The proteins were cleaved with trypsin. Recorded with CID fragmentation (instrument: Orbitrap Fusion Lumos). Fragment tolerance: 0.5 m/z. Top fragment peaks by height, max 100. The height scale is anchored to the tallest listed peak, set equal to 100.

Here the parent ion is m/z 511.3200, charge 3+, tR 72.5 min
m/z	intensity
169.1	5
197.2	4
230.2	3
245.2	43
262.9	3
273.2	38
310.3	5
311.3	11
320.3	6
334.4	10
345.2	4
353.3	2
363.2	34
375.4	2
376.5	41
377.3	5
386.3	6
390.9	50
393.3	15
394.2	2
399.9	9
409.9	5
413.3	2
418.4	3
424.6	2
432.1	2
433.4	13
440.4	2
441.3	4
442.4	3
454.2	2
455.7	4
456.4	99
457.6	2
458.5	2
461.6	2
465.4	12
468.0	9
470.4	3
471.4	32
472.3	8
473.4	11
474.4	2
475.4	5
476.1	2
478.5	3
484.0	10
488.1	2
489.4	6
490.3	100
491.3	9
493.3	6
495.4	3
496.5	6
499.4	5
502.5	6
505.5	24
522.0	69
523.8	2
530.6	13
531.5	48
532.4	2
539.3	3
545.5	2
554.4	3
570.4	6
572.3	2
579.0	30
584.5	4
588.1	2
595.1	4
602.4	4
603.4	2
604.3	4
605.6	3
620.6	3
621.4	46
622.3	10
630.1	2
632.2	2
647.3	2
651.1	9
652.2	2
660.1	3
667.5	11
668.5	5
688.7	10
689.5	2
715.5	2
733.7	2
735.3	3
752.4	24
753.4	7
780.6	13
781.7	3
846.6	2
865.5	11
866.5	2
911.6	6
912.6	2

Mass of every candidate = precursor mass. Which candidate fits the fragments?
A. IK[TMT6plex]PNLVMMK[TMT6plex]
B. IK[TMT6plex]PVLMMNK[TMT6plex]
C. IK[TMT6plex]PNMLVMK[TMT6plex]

Pick B, IK[TMT6plex]PVLMMNK[TMT6plex]. Tally of matched b and y ions: 4 for A, 18 for B and 4 for C.

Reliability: 0.99
Annotated peaks: 490.3 y2+ | 456.4 b6++ | 522.0 b7++ | 390.9 b5++ | 531.5 y7++ | 621.4 y3+ | 376.5 y1+ or y4++ | 471.4 b2+ | 579.0 b8++ | 505.5 precursor-H2O+++ | 752.4 y4+ | 780.6 b5+ | 433.4 y5++ | 667.5 b4+ | 311.3 y3++ | 865.5 y5+ | 622.3 y3+ iso1 | 334.4 b4++ | 491.3 y2+ iso1 | 753.4 y4+ iso1 | 911.6 b6+ | 668.5 b4+ iso1 | 604.3 y3-NH3+ | 781.7 b5+ iso1 | 866.5 y5+ iso1 | 912.6 b6+ iso1